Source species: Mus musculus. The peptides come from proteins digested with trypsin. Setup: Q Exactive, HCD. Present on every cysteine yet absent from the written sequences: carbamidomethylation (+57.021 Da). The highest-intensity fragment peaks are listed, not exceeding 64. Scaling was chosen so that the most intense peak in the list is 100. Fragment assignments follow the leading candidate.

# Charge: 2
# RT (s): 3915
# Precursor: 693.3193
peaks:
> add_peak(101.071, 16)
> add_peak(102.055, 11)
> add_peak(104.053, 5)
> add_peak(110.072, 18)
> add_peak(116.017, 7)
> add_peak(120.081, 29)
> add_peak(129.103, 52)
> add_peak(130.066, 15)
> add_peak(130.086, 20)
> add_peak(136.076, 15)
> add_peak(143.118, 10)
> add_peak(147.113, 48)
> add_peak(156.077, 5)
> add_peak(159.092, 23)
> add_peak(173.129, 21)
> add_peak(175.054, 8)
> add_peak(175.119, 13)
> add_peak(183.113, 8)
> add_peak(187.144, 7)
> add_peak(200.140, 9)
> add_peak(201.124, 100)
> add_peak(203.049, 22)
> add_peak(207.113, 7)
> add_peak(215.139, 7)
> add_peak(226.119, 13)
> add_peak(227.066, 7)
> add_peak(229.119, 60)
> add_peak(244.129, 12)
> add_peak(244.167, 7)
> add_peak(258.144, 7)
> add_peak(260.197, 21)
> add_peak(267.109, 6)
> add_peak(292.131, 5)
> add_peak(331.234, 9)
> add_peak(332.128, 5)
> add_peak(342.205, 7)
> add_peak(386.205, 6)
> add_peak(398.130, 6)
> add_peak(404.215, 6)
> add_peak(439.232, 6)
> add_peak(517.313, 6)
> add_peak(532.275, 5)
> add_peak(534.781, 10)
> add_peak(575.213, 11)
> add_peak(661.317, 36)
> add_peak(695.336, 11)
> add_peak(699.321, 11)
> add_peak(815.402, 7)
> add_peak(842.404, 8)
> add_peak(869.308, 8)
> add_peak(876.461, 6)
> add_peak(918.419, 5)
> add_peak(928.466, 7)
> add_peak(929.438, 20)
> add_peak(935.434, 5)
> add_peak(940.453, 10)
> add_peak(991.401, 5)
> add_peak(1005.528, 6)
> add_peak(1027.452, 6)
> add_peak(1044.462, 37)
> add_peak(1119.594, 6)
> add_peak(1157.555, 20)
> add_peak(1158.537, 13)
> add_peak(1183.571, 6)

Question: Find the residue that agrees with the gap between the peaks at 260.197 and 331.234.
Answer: gap=71.037; residue=alanine (A); residue mass=71.037

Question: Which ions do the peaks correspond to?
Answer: 129.103 [y1-H2O], 147.113 [y1], 661.317 [prec-CH4SO++], 120.081 [Imm-F], 159.092 [Imm-W], 203.049 [b1], 260.197 [y2], 130.086 [y1-NH3], 575.213 [b4], 102.055 [Imm-E], 534.781 [y8++], 940.453 [y7], 331.234 [y3], 175.054 [a1], 869.308 [b6], 517.313 [y4], 876.461 [y7-CH4SO], 1183.571 [y9], 991.401 [b7-CH4SO], 104.053 [Imm-M]

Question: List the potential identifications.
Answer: [+42.0106]-CDKEFM[+15.9949]WALK [confident]

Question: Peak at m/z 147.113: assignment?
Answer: Ion y1 is the peak at m/z 147.113: the last residue (K), charge 1+.

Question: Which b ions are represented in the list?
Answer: b1, b4 and b6.